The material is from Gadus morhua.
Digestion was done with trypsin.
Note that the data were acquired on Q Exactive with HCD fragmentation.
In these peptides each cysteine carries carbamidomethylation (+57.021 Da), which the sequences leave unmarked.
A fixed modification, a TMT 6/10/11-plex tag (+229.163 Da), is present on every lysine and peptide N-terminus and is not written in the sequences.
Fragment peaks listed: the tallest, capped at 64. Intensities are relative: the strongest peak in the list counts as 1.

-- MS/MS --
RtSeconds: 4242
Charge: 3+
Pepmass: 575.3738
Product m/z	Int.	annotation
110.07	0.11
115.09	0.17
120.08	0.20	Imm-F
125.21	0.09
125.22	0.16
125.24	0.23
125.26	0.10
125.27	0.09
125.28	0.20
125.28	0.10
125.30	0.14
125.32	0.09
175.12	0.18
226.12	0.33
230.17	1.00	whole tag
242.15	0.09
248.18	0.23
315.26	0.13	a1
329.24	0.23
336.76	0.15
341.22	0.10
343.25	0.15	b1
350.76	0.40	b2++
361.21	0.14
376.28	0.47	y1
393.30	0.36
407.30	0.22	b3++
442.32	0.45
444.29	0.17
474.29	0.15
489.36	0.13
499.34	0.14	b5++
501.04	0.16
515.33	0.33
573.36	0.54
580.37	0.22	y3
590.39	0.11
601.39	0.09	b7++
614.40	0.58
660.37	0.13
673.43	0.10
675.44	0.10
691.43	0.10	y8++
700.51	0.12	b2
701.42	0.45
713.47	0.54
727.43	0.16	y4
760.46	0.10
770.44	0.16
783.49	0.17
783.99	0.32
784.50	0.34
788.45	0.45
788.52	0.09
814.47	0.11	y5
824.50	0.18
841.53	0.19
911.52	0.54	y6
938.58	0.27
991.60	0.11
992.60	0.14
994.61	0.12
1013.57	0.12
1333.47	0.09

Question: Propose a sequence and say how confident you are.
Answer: IKIPSFGFK (firm)
Probable co-eluting peptide: VLMQSPQVVAAVVR (3+), giving 175.12: y1; 442.32: b2; 444.29: y4; 515.33: y5; 573.36: b3; 614.40: y6; 701.42: b4; 713.47: y7; 788.45: b5; 841.53: y8; 938.58: y9; 1013.57: b7